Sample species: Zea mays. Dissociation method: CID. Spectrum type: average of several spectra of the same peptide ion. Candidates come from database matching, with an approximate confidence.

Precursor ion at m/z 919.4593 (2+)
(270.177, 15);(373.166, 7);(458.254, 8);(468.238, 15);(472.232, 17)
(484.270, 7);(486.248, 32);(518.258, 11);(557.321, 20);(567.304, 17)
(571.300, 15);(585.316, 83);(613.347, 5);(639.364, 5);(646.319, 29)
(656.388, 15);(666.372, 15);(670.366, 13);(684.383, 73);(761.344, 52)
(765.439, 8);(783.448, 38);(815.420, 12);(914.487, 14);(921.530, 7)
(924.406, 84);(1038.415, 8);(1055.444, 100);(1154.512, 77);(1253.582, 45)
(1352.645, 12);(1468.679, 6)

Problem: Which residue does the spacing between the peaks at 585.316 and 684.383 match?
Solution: With a residue mass of 99.068, valine (V) matches the gap of 99.067.

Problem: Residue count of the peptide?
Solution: Peptide length = 16 residues.

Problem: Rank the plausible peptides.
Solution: {"GIVTDVVVMYDQNTQR": "near certain, 99%"}

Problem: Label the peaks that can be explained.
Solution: 270.177 (b3) | 458.254 (a5) | 468.238 (b5-18) | 486.248 (b5) | 518.258 (y4) | 557.321 (a6) | 567.304 (b6-18) | 585.316 (b6) | 646.319 (y5) | 656.388 (a7) | 666.372 (b7-18) | 684.383 (b7) | 761.344 (y6) | 765.439 (b8-18) | 783.448 (b8) | 914.487 (b9) | 924.406 (y7) | 1038.415 (y8-17) | 1055.444 (y8) | 1154.512 (y9) | 1253.582 (y10) | 1352.645 (y11)